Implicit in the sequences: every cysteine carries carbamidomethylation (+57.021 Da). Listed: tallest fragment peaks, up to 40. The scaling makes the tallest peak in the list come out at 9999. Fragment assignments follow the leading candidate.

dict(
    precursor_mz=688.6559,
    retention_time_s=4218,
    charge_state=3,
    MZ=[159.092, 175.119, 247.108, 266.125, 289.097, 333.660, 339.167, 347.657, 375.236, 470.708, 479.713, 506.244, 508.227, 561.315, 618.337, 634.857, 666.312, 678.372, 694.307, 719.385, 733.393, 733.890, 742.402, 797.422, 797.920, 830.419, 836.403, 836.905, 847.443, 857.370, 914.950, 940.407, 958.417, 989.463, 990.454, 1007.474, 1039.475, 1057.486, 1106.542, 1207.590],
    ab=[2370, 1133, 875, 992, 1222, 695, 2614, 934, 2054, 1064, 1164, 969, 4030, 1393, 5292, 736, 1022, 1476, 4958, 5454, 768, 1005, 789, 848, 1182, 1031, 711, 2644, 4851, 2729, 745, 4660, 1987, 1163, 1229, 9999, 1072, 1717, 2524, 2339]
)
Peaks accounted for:
- y8, 1007.474
- y6, 719.385
- y5, 618.337
- b5, 694.307
- y7, 847.443
- b7-H2O, 940.407
- b4, 508.227
- b6, 857.370
- y9, 1106.542
- W immonium, 159.092
- y10, 1207.590
- y3, 375.236
- b7, 958.417
- b8, 1057.486
- y4, 561.315
- y8-NH3, 990.454
- internal CQ, 289.097
- b7 2+, 479.713
- y8-H2O, 989.463
- y1, 175.119
- b8-H2O, 1039.475
- b7-H2O 2+, 470.708
- y7-NH3, 830.419
- a5, 666.312
- b2, 266.125
- b5 2+, 347.657
Peptide call: HQNQWYTVCQTGWSLR
Assignment confidence: almost certain
Could also be: none found
Chemical formula: C91H130N28O26S | Calculated mass: 2062.9432 Da | Explained intensity: 81% | Backbone bonds with an ion: 12 of 15 | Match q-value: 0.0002 | Protein: CD5 antigen-like (CD5L, O43866) | Residues: 155-170 | Organism: Homo sapiens | Observed mass: 2062.946 Da | Residues whose order the peaks leave open: H1-Q2, N3-Q4, S14-L15

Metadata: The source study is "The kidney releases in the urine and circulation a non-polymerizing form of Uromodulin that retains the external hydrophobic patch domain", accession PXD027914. Sampled organism(s): Homo sapiens. Conditions of this sample: method: Orbitrap Fusion Lumos, trypsin digest, EThcD. Protease: trypsin. Frag. method: HCD.